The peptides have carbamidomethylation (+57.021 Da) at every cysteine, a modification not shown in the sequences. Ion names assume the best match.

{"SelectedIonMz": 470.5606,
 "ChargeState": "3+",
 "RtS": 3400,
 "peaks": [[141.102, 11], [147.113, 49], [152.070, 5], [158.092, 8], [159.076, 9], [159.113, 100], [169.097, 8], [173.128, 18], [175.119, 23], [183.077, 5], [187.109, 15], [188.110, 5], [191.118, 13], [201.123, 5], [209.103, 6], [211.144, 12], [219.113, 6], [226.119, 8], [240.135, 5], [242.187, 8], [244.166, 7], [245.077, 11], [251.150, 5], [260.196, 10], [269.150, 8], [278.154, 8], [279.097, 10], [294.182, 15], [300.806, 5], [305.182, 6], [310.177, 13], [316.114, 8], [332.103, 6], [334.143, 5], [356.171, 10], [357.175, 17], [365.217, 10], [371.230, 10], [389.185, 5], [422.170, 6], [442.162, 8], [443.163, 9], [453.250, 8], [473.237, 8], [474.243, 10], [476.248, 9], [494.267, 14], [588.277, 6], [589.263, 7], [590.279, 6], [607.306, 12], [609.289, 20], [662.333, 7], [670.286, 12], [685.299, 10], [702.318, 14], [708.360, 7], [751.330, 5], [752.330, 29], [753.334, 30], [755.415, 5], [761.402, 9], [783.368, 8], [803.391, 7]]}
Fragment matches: 147.113 = y1 | 294.182 = y2 | 365.217 = y3 | 494.267 = y4 | 609.289 = y5 | 708.360 = y6 | 242.187 = b2 | 371.230 = b3 | 588.277 = b5 | 702.318 = b6 | 476.248 = y4-18 | 685.299 = b6-17 | 783.368 = b7-18 | 316.114 = internal-DEA | 332.103 = internal-CGN
Putative peptide: KLECGNVDEAFK
Chance of being right: 0.99
Modifications: only the fixed ones
Theoretical neutral mass: 1408.6657 Da
Matched intensity: 26%
Backbone bonds with an ion: 9 of 11
From protein: Aldehyde oxidase 1 (Aox1, Q9Z0U5)
Protein positions: 717-728
Neutral mass: 1408.660 Da

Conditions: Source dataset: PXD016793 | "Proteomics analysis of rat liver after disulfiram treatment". The sample was obtained from Rattus norvegicus. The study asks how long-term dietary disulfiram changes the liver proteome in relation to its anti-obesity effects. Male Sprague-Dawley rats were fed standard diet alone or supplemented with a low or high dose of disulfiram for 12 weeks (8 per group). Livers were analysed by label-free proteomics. Conditions of this sample: strain: Sprague-Dawley; material: liver; treatment: none (standard diet alone); dose: 0 mg/kg body weight; medium: standard diet; time: 12 weeks. Peptides were produced with trypsin as the protease. The instrument in this experiment was Q Exactive; ions were fragmented by HCD.